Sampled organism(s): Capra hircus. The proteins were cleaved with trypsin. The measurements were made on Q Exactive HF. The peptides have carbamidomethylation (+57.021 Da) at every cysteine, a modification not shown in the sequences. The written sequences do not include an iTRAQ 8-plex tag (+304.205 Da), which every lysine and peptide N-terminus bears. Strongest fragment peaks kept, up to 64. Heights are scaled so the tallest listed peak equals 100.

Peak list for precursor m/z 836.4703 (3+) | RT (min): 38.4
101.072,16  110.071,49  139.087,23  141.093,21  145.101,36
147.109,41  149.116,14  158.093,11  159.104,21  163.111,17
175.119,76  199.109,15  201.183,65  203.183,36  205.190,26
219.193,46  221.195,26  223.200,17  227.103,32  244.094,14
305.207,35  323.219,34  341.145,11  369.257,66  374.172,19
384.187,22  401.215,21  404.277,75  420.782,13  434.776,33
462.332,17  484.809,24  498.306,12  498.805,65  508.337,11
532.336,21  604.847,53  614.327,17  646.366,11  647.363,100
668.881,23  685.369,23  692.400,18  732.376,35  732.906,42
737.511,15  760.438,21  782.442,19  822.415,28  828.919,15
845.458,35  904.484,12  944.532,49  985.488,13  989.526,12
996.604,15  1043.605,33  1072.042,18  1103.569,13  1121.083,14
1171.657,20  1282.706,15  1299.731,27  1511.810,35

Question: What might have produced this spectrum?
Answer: KMQPDQQVVINCAIVR, near certain

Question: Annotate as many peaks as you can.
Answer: 101.072 [imm. Q], 158.093 [y1-NH3], 175.119 [y1], 341.145 [int. QPD], 369.257 [b1++], 434.776 [b2++], 498.805 [b3++], 604.847 [b5++], 668.881 [b6++], 732.376 [y6], 732.906 [b7++], 737.511 [b1], 782.442 [b8++], 845.458 [y7], 944.532 [y8], 996.604 [b3], 1043.605 [y9], 1171.657 [y10], 1282.706 [y11-NH3], 1299.731 [y11], 1511.810 [y13]

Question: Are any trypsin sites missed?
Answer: Cleavage did not occur after K1; the total is 1.